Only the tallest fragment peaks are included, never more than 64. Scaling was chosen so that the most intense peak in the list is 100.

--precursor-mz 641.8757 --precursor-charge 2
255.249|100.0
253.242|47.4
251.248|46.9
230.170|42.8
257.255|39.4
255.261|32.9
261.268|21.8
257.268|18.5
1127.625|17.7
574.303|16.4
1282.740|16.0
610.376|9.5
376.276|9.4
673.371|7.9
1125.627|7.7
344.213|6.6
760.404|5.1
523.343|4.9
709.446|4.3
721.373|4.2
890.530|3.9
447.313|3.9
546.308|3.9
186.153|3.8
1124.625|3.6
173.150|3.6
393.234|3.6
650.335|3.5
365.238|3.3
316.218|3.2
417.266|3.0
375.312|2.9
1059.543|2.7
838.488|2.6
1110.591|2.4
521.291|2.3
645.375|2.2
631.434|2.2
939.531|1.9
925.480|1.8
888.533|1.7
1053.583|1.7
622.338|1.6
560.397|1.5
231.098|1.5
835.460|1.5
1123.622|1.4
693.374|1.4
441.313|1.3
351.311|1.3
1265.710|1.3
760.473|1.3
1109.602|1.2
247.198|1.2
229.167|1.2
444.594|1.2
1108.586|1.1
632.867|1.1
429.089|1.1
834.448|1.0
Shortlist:
#1 (+229.16)-NTEVSFK(+229.16): 0.90
Modified residues: a TMT 6/10/11-plex tag on the N-terminus and a TMT 6/10/11-plex tag on K7
Chemical formula: C52[13C]8H97N11[15N]2O17
Error: +2.6 ppm
Explained intensity: 26%
Cleavages seen: 6 of 6
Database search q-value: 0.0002
Protein's organism: Cyprinodon variegatus
What each peak is: y(1) at 376.276 | y(2) at 523.343 | y(3) at 610.376 | y(4) at 709.446 | y(5) at 838.488 | y(6) at 939.531 | b(1) at 344.213 | b(3) at 574.303 | b(4) at 673.371 | b(5) at 760.404 | a(1) at 316.218 | a(2) at 417.266 | a(3) at 546.308 | a(4) at 645.375 | p-H2O++ at 632.867 | p at 1282.740 | tag ion at 230.170

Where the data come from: Sample: Cyprinodon variegatus. Conditions of this sample: run type: fraction series; material: liver; sex: male; TMT mix: 5 ethinyl estradiol 100 ng/L pools and 5 solvent control (DMSO) pools; time: 7 days exposure. The peptides come from proteins digested with trypsin. MS/MS acquired on LTQ Orbitrap Elite.